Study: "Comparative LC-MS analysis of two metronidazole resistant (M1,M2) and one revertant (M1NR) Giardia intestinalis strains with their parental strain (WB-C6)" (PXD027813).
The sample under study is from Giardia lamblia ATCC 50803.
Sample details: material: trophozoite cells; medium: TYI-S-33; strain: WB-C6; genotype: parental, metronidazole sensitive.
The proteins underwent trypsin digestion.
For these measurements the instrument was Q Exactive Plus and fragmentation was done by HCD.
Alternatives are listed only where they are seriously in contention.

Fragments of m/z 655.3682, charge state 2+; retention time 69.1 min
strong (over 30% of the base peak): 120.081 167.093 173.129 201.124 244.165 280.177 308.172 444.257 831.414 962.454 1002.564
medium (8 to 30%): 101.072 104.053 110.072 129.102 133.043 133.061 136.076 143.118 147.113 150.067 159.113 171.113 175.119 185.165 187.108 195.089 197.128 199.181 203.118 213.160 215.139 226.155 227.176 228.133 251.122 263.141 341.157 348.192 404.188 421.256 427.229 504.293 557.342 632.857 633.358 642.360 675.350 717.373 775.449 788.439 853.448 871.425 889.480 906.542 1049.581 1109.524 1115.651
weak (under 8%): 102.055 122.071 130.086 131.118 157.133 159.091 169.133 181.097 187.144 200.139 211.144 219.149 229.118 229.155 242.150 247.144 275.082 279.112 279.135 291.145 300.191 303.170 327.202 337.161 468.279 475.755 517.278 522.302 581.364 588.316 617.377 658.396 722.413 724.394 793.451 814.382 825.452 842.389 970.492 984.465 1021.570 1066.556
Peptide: H[+57.0215]LLTISALC[+57.0215]PK (75%); alternatively [+57.0215]-HLLTISALC[+57.0215]PK (15%)
Peak identities, assuming the first: 167.093 a_1, 280.177 a_2, 308.172 b_2, 1002.564 y_9, 244.165 y_2, 129.102 y_1-18, 889.480 y_8, 133.043 immonium C(cam), 110.072 immonium H, 147.113 y_1, 1115.651 y_10, 675.350 y_6, 775.449 b_7-18, 421.256 b_3, 504.293 b_4-18, 788.439 y_7, 226.155 y_2-18, 906.542 b_8, 130.086 y_1-17, 617.377 b_5-18, 517.278 y_4, 522.302 b_4, 793.451 b_7, 588.316 y_5, 722.413 b_6